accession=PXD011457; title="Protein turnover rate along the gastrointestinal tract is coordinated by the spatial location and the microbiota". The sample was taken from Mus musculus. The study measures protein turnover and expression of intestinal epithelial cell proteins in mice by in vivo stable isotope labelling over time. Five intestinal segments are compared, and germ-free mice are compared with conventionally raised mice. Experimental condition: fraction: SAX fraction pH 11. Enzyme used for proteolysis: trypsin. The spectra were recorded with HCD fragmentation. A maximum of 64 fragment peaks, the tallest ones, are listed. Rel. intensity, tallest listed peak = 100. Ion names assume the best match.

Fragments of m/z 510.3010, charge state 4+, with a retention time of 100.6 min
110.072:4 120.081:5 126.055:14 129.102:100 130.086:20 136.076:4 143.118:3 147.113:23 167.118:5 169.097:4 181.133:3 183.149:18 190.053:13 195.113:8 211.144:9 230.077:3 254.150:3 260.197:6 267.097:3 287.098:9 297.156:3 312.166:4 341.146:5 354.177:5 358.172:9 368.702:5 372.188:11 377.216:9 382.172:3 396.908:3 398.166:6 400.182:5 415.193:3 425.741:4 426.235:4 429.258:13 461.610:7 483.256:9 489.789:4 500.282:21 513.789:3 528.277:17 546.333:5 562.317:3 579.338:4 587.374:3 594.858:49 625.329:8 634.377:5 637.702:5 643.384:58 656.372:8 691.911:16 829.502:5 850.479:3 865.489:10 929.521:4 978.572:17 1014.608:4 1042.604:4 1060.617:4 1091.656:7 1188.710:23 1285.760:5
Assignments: 147.113 -> y1, 260.197 -> y2, 865.489 -> y8, 978.572 -> y9, 489.789 -> y9++, 1091.656 -> y10, 546.333 -> y10++, 1188.710 -> y11, 594.858 -> y11++, 396.908 -> y11+++, 1285.760 -> y12, 643.384 -> y12++, 429.258 -> y12+++, 691.911 -> y13++, 461.610 -> y13+++, 358.172 -> b4, 415.193 -> b5, 528.277 -> b6, 656.372 -> b7, 377.216 -> b8++, 850.479 -> b9, 425.741 -> b9++, 1060.617 -> b11, 129.102 -> y1-H2O, 130.086 -> y1-NH3, 634.377 -> y12-H2O++, 169.097 -> b2-NH3, 341.146 -> b4-NH3, 398.166 -> b5-NH3, 368.702 -> b8-NH3++, 929.521 -> b10-H2O, 1042.604 -> b11-H2O, 500.282 -> a6, 167.118 -> int PP-CO, 183.149 -> int PI-CO, 195.113 -> int PP, 211.144 -> int PI, 230.077 -> int GGD, 287.098 -> int GGDG, 120.081 -> immonium F
Proposed peptides:
#1 KGGDGIKPPPIIGRFGTSLK - almost certain, 99%
Calculated monoisotopic mass: 2037.1735 Da
Share of listed intensity explained: 81%
Backbone bonds with an ion: 11 of 19
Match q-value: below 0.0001
Protein: Obg-like ATPase 1 (Ola1, Q9CZ30)
Taxon: Mus musculus
Residues whose order the peaks leave open: K1-D4, G13-S18